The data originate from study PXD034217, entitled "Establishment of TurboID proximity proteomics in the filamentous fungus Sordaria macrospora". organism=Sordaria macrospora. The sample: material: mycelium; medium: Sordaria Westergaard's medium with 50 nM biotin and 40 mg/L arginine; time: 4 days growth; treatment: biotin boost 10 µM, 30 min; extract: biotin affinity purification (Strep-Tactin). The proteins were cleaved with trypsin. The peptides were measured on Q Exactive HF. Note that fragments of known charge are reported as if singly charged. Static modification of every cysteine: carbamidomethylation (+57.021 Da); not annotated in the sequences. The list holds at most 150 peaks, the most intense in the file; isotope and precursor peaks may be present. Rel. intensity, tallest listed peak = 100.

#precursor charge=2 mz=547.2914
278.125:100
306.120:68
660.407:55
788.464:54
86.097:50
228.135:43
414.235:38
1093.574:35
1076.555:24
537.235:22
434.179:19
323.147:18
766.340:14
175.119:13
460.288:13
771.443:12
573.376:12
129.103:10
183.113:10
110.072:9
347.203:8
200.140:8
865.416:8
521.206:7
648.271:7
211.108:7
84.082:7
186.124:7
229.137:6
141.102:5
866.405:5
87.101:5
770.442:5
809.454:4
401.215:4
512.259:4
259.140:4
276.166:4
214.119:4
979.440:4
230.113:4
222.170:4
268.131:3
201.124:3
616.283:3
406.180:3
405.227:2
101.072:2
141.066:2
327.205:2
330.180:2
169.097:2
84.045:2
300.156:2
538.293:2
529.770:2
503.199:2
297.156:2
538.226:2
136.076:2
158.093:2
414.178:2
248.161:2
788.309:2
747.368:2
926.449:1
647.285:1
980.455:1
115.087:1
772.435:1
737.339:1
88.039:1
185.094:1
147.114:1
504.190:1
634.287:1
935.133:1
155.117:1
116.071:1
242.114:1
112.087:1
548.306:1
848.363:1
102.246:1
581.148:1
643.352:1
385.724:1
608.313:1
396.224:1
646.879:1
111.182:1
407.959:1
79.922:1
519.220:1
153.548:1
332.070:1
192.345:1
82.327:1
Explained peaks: y1 +R 175.119, y2 +T 276.166, y3 +A 347.203, y4 +L 460.288, y5 +L 573.376, y6 +S 660.407, y7 +Q 788.464, b3 +D(-h2o)AH 306.120, b4 +Q 434.179, b5 +S 521.206, b6 +L 634.287, b7 +L 747.368, y1-NH3 158.093, y2-NH3 259.140, y3-NH3 330.180, y7-H2O 770.442, y7-NH3 771.443, y7-H2O^2 385.724, b5-H2O 503.199, b5-NH3 504.190, b6-H2O 616.283, a2 141.066, a3 278.125, precursor-H2O^2 538.293, precursor 1093.574, internal SL-H2O 183.113, internal SL 201.124, Imm-Q-NH3 84.045, Imm-L/I 86.097, Imm-Q 101.072, Imm-H 110.072, Imm-R-NH3 112.087, Imm-L/I+i 87.101
Assignment: D(-h2o)AHQSLLATR (very likely)
Elemental formula: C46H76N16O15
Calculated mass: 1092.5676 Da
Precursor mass error: +0.6 ppm
Share of listed intensity explained: 61%
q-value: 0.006
Species: Sordaria macrospora
Order not shown by the fragments: D1-H3